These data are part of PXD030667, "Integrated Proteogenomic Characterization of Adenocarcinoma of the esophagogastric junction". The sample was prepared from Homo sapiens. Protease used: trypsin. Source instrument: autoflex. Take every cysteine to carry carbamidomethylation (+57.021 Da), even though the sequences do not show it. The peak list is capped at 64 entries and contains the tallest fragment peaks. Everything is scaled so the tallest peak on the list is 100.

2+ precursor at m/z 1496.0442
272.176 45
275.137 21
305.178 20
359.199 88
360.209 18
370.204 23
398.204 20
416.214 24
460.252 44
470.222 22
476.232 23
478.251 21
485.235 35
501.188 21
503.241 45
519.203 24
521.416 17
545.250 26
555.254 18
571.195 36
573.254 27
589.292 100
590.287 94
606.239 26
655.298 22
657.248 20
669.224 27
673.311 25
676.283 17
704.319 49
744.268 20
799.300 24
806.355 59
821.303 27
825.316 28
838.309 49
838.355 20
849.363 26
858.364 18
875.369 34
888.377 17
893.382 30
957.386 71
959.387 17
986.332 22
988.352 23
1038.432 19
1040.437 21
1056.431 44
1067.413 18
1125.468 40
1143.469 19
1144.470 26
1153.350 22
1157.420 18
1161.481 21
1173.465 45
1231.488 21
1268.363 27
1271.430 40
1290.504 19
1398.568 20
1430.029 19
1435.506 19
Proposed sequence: SISQSSTDSYSSAASYTDS[+79.9663]S[+79.9663]DDETSPR, strong, 90%
Modified residues: phosphorylation on S19 and phosphorylation on S20
Chemical formula: C112H173N31O61P2
Calculated monoisotopic mass: 2990.0863 Da
Bonds covered: 15 of 26
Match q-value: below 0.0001
Protein's organism: Homo sapiens
Residues whose order the peaks leave open: S1-Q4, T7-D8, S12-T17, S20-D21, P26-R27
Identified fragments:
  272.176 y(2)
  359.199 y(3)
  398.204 b(4)-H2O
  416.214 b(4)
  460.252 y(4)
  485.235 b(5)-H2O
  503.241 b(5)
  573.254 b(6)-NH3
  589.292 y(5)
  590.287 b(6)
  673.311 b(7)-H2O
  704.319 y(6)
  806.355 b(8)
  875.369 b(9)-H2O
  888.377 y(8)-H3PO4
  893.382 b(9)
  986.332 y(8)
  1038.432 b(10)-H2O
  1056.431 b(10)
  1125.468 b(11)-H2O
  1143.469 b(11)
  1144.470 b(11) iso1
  1153.350 y(9)
  1268.363 y(10)
  1271.430 y(11)-H3PO4